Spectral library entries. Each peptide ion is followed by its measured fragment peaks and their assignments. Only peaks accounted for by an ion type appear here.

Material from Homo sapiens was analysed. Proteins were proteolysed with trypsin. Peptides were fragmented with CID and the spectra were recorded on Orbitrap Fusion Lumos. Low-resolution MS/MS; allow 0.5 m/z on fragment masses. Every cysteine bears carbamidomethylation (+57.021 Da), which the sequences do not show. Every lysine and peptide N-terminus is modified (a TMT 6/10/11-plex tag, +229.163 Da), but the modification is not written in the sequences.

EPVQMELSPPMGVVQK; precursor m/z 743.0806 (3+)
m/z = 376.23, rel = 4, ion = y1
m/z = 472.43, rel = 8, ion = b6 2+
m/z = 504.34, rel = 7, ion = y2
m/z = 505.28, rel = 2, ion = y2 iso1
m/z = 529.02, rel = 10, ion = b7 2+
m/z = 543.12, rel = 100, ion = y8 2+
m/z = 572.50, rel = 16, ion = b8 2+
m/z = 586.66, rel = 11, ion = y9 2+
m/z = 603.41, rel = 10, ion = y3
m/z = 683.45, rel = 4, ion = b4
m/z = 702.58, rel = 3, ion = y4
m/z = 707.42, rel = 10, ion = y11 2+
m/z = 759.48, rel = 4, ion = y5
m/z = 760.51, rel = 2, ion = y5 iso1
m/z = 943.48, rel = 4, ion = b6
m/z = 944.48, rel = 2, ion = b6 iso1
m/z = 987.61, rel = 3, ion = y7
m/z = 1056.58, rel = 8, ion = b7
m/z = 1057.54, rel = 4, ion = b7 iso1
m/z = 1084.60, rel = 10, ion = y8
m/z = 1143.56, rel = 27, ion = b8
Chance of being right: 0.99

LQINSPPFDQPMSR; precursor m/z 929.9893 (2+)
m/z = 315.24, rel = 2, ion = a1
m/z = 343.25, rel = 8, ion = b1
m/z = 376.23, rel = 3, ion = y3-NH3
m/z = 443.34, rel = 3, ion = a2
m/z = 471.28, rel = 15, ion = b2
m/z = 473.21, rel = 2, ion = y4-NH3
m/z = 490.22, rel = 7, ion = y4
m/z = 556.41, rel = 9, ion = a3
m/z = 584.36, rel = 13, ion = b3
m/z = 585.19, rel = 2, ion = b3 iso1
m/z = 600.25, rel = 22, ion = y5-H2O
m/z = 618.31, rel = 62, ion = y5
m/z = 698.42, rel = 19, ion = b4
m/z = 715.32, rel = 2, ion = y6-H2O
m/z = 733.37, rel = 4, ion = y6
m/z = 757.44, rel = 5, ion = a5
m/z = 767.45, rel = 5, ion = b5-H2O
m/z = 785.43, rel = 30, ion = b5
m/z = 921.23, rel = 12, ion = p-H2O 2+
m/z = 977.35, rel = 3, ion = y8
m/z = 979.53, rel = 2, ion = b7
m/z = 1074.52, rel = 34, ion = y9
m/z = 1126.64, rel = 3, ion = b8
m/z = 1161.54, rel = 11, ion = y10
m/z = 1224.63, rel = 5, ion = b9-NH3
m/z = 1241.62, rel = 100, ion = b9
m/z = 1242.63, rel = 8, ion = b9 iso1
m/z = 1275.57, rel = 18, ion = y11
m/z = 1369.70, rel = 10, ion = b10
m/z = 1388.60, rel = 8, ion = y12
m/z = 1498.78, rel = 3, ion = y13-H2O
m/z = 1499.64, rel = 5, ion = y13-NH3
m/z = 1516.67, rel = 10, ion = y13
m/z = 1597.71, rel = 2, ion = b12
m/z = 1684.91, rel = 4, ion = b13
Chance of being right: 0.99